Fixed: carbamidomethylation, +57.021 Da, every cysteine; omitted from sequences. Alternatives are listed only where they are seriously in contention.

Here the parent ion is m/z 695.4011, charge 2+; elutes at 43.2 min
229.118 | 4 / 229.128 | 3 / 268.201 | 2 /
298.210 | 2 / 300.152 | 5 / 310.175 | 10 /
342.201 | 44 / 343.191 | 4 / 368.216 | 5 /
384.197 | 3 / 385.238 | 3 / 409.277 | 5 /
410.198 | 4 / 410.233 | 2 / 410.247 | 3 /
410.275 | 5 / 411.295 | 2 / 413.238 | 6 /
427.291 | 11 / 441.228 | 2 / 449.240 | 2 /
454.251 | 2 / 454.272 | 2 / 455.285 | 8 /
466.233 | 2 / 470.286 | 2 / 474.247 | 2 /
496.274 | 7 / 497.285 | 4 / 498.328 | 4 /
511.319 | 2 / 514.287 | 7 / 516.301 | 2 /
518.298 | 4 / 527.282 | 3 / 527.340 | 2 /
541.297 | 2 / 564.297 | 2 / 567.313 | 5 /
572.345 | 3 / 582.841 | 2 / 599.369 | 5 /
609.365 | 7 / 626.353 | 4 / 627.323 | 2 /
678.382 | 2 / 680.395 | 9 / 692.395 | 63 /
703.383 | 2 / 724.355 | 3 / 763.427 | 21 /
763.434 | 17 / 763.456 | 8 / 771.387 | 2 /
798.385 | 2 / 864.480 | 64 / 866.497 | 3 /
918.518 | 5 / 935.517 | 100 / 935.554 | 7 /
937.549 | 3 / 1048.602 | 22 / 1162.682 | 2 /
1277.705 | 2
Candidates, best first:
- LDLIATAPSVVYK [very high]
Calculated monoisotopic mass: 1388.7915 Da
Intensity explained: 66%
Backbone bonds with an ion: 7 of 12
Species: Caulobacter vibrioides
Observed mass: 1388.788 Da
Specificity: one end was not made by the enzyme
Fragment ions:
b2 229.12
internal LIA 298.21
y2 310.18
b3 342.20
internal DLIA 413.24
a4 427.29
internal SVVY 449.24
b4 455.29
y11-H2O++ 572.35
b7-H2O 680.40
y6 692.40
y7 763.43
y8 864.48
y9 935.52
y10 1048.60

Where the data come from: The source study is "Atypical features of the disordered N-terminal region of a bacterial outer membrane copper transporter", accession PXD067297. Sample species: Caulobacter vibrioides NA1000. Caulobacter vibrioides strains with mutated or truncated PcoB (outer membrane copper transporter) and PcoA were compared by proteomics of periplasmic/outer membrane fractions. The study asks how the PcoB N-terminal domain affects PcoA and PcoB abundance and stability. Sample conditions: strain: NA1000; medium: PYE. Proteolysis was carried out with trypsin. Measured on timsTOF Pro.